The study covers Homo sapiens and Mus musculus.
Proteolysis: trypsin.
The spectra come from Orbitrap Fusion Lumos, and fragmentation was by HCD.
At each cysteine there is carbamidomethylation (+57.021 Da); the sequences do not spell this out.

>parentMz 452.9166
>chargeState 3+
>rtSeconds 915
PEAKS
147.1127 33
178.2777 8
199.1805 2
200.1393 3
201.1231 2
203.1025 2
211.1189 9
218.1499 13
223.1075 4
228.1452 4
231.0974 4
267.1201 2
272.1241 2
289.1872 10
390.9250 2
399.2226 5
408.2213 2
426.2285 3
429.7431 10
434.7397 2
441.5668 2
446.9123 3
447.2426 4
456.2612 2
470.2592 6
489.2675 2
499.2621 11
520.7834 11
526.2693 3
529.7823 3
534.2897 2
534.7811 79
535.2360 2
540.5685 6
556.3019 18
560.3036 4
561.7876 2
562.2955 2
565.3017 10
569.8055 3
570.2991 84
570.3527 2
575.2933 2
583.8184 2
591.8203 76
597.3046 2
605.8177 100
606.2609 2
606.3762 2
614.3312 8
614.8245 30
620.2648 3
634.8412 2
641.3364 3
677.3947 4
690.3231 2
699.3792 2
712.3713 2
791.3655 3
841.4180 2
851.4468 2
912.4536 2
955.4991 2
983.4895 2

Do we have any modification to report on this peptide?
No, nothing to report.

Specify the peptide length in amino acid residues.
14 residues long.

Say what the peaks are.
y1 +K (147.1127), y2 +A (218.1499), y3 +A (289.1872), y5 +AE (489.2675), y6 +A (560.3036), y9++ +AAR (429.7431), y11++ +AE (529.7823), y12++ +A (565.3017), b2 +AR (228.1452), b5 +AAE (499.2621), b6 +A (570.2991), b7 +A (641.3364), b8++ +R (399.2226), b9++ +A (434.7397), b10++ +A (470.2592), b11++ +E (534.7811), b13++ +AA (605.8177), y2-H2O (200.1393), y2-NH3 (201.1231), y7-NH3 (699.3792), y12-H2O++ (556.3019), y13-NH3++ (634.8412), b2-NH3 (211.1189), b9-NH3 (851.4468), b9-NH3++ (426.2285), b11-NH3++ (526.2693), b12-NH3++ (561.7876), b13-NH3++ (597.3046), parent-H2O+++ (446.9123), parent-NH3+++ (447.2426), internal AAE (272.1241)

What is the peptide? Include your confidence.
ARAAEAARAAEAAK
Conf.: 0.99
Next best: none found

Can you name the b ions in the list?
b2, b5, b6, b7, b8, b9, b10, b11 and b13.

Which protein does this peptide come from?
Cyclin-dependent kinase 13 (CDK13, Q14004, Homo sapiens), residues 459 to 472; number of other genes with the same peptide: 1.

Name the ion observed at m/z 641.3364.
It is b7 at m/z 641.3364: the first 7 residues (ARAAEAA), charge 1+.

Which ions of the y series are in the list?
y1, y2, y3, y5, y6, y9, y11 and y12.